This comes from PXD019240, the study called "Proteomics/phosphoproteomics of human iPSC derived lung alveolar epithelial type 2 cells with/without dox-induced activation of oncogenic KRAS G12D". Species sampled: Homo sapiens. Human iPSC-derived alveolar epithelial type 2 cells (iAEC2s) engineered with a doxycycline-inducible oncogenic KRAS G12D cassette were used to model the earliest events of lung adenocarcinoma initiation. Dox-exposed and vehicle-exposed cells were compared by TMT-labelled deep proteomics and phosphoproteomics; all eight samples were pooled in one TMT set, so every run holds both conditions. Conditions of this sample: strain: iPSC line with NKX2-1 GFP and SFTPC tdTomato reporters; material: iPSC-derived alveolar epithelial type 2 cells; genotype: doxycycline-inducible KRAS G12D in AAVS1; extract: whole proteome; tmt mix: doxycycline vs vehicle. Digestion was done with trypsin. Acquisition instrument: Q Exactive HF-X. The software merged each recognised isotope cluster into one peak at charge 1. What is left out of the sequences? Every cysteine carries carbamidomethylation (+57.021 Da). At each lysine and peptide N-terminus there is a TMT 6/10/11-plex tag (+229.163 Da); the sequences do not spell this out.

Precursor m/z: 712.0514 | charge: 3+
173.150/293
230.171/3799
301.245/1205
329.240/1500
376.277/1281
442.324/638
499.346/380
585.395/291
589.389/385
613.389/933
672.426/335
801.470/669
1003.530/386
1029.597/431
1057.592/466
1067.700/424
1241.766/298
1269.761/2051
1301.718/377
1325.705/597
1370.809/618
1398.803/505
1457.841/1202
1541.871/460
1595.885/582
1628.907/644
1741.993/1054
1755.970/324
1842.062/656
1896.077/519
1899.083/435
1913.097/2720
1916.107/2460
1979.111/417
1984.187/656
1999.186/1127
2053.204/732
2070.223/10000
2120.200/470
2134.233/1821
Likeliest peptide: YKFCPTCGNATK - 0.60; or none of these - 0.40
Precursor neutral mass: 2133.132 Da
Peak assignments: 376.277 = y1 | 1057.592 = b4 | 1029.597 = a4 | 230.171 = intact tag